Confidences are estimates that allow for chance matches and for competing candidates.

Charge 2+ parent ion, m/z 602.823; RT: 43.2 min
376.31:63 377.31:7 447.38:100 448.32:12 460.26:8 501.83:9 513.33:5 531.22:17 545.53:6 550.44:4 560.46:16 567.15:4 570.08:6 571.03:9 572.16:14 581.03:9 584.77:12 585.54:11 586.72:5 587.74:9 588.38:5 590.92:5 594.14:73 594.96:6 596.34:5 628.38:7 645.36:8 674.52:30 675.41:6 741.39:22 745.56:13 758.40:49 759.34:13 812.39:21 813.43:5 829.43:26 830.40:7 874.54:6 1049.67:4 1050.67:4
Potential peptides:
- DSQEANLAK(+229.16) | 99%
Molecular formula: C47[13C]4H86N13[15N]O19
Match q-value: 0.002
Precursor neutral mass: 1203.631 Da
Residues the ladder does not order: none
Identified fragments:
376.31 y1
377.31 y1 isotope
447.38 y2
448.32 y2 isotope
460.26 b4
501.83 y7^2+
513.33 b5-18
531.22 b5
545.53 y8^2+
560.46 y3
594.14 p-18^2+
628.38 b6-17
645.36 b6
674.52 y4
675.41 y4 isotope
741.39 b7-17
745.56 y5
758.40 b7
759.34 b7 isotope
812.39 b8-17
813.43 b8-17 isotope
829.43 b8
830.40 b8 isotope
874.54 y6

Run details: The specimen is from Mus musculus. Experimental condition: strain: RAW 264.7; material: macrophage cells; extract: streptavidin enrichment of probe-crosslinked proteins. The protein sample was treated with trypsin for digestion. Precursors were fragmented using CID. Fragments were measured at unit resolution, so match them within 0.5 m/z.